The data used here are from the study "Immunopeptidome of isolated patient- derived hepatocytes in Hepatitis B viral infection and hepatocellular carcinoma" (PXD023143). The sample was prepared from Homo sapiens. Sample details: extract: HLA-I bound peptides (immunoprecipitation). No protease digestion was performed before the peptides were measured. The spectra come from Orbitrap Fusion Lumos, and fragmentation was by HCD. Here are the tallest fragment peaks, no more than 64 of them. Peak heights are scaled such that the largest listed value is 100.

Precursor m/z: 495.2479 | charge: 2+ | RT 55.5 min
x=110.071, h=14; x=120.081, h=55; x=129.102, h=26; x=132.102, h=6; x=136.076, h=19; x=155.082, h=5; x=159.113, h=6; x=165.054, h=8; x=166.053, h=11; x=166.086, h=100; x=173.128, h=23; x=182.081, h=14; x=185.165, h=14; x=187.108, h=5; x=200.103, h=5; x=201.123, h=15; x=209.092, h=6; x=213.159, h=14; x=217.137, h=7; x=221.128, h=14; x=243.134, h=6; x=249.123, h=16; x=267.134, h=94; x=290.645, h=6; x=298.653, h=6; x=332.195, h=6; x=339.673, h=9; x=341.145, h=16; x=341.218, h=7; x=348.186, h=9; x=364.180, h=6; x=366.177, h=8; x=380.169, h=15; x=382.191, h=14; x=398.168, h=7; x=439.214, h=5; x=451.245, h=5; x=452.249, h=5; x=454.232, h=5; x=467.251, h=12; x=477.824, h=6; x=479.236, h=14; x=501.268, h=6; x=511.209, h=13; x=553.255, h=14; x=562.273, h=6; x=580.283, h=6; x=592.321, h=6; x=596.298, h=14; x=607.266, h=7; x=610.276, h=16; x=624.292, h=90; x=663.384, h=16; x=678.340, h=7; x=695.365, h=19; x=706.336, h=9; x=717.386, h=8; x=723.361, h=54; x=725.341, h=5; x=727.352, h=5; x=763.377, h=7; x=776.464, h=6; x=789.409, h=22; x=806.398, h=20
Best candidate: IMHGNAVTF
Posterior probability: 99%
Modified residues: none; Chemical formula: C44H68N12O12S; Calculated mass: 988.4800 Da; Cleavages seen: 6 of 8; Protein's organism: Homo sapiens; Stretches of unproven order: I1-H3
Ion assignments:
y1: 166.086
y2: 267.134
b3: 382.191
b4: 439.214
b5: 553.255
b6: 624.292
b7: 723.361
y2-H2O: 249.123
y7-H2O: 727.352
b3-H2O: 364.180
b6-NH3: 607.266
b7-NH3: 706.336
b8-H2O: 806.398
a2: 217.137
a6: 596.298
a7: 695.365
internal VT-CO: 173.128
internal VT: 201.123
internal HGNA: 380.169
imm. H: 110.071
imm. F: 120.081